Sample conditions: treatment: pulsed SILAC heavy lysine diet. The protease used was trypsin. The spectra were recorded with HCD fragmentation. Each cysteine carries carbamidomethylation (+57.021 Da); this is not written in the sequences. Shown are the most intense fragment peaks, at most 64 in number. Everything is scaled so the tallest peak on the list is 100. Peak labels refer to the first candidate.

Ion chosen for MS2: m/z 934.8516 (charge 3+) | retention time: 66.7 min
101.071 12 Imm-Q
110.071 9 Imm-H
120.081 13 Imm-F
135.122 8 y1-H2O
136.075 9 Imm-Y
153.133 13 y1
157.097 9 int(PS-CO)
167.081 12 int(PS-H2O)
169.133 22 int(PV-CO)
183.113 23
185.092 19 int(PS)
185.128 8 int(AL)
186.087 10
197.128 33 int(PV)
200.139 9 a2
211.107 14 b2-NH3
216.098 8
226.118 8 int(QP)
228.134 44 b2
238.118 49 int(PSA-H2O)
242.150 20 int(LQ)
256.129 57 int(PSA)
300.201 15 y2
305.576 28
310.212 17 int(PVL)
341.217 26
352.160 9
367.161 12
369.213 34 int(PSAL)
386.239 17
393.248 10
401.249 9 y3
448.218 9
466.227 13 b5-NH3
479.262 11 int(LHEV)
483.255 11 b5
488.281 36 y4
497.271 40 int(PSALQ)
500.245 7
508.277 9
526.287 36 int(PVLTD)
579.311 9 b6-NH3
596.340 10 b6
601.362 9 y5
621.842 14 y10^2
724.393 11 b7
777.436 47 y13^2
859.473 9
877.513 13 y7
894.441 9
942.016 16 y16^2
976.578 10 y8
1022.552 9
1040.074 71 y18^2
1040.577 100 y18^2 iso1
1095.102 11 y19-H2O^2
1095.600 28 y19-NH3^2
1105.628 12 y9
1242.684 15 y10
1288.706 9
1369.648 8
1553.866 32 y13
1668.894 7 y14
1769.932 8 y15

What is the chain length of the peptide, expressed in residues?
The peptide is 25 residues long.

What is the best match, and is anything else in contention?
LNPSALQPVLTDPTLHEVYLISTFK(+6) [confident, 99%]

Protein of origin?
Thrombospondin-4 (Thbs4, Q9Z1T2), residues 43 to 67.

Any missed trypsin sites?
There are none.

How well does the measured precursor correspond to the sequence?
Using the theoretical m/z of 934.8510, one obtains an error of +0.7 ppm.

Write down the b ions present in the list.
b2, b5, b6 and b7.